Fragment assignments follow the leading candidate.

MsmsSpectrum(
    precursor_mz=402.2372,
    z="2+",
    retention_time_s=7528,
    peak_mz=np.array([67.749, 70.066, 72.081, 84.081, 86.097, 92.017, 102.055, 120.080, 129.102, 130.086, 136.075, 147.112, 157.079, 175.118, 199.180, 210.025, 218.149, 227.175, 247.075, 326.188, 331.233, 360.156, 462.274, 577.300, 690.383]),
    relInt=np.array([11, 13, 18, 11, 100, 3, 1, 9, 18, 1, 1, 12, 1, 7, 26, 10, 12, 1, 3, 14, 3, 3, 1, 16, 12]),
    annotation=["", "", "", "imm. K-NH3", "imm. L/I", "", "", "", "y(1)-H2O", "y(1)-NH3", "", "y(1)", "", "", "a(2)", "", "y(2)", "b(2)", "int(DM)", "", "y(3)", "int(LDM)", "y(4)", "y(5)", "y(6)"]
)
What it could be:
- LLDMLAK, very high, 98%
Modifications: none
Chemical formula: C36H66N8O10S
Calculated monoisotopic mass: 802.4623 Da
Bonds covered: 6 of 6
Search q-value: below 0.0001
Protein: Adenosylhomocysteinase (ahcY, A5WA09)
Residues: 172-178
Species: Pseudomonas putida

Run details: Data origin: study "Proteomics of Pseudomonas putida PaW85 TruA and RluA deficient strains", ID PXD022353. Species sampled: Pseudomonas putida KT2440. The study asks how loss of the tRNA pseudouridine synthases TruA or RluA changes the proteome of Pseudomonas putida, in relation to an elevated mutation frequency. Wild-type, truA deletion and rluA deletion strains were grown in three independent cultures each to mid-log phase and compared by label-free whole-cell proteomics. The sample: strain: PaW85 (KT2440 isogenic); material: whole cells; genotype: wild type; medium: M9 glucose + casamino acids; time: mid-log phase. Protein cleavage by trypsin. Mass spectrometer: LTQ Orbitrap XL.